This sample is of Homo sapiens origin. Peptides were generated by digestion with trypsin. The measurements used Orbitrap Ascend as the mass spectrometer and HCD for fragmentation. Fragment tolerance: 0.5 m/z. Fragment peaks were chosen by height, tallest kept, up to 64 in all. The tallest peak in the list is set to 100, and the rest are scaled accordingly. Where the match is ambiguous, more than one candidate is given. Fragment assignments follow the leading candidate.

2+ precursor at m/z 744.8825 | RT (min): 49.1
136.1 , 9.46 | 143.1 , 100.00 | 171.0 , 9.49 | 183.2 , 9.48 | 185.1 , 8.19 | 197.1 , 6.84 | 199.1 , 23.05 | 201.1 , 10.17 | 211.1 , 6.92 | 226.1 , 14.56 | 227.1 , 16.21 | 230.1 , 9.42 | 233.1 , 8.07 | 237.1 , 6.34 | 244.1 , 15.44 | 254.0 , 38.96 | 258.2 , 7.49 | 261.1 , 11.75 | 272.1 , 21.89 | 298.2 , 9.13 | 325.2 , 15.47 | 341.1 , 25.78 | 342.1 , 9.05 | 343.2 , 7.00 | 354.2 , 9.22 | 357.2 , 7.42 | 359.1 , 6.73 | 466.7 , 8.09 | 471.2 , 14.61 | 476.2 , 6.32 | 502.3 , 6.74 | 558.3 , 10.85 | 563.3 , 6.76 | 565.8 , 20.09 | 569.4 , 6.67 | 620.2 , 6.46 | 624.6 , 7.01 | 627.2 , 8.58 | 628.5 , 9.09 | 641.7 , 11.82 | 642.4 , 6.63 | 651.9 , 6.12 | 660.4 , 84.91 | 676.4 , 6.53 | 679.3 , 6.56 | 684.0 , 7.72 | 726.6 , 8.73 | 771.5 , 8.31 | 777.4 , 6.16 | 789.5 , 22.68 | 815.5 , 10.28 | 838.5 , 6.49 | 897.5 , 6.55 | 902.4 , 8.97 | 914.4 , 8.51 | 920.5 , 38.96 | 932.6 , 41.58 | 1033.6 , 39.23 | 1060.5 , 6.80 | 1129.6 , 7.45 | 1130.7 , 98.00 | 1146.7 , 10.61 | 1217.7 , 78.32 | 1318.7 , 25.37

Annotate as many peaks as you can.
563.3: y5
660.4: y6 +P
789.5: y7 +E
920.5: y8 +M
1033.6: y9 +L
1130.7: y10 +P
565.8: y10++
1217.7: y11 +S
1318.7: y12 +T
171.0: b1 +(cam)-I
272.1: b2 +T
569.4: b5 +SPL
258.2: y2-H2O
771.5: y7-H2O
902.4: y8-H2O
341.1: b3-H2O
143.1: a1
244.1: a2

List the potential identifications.
(cam)-ITSPLMEPSSIEK
Reliability: 0.85
Other candidates: something unlisted (confidence 0.15)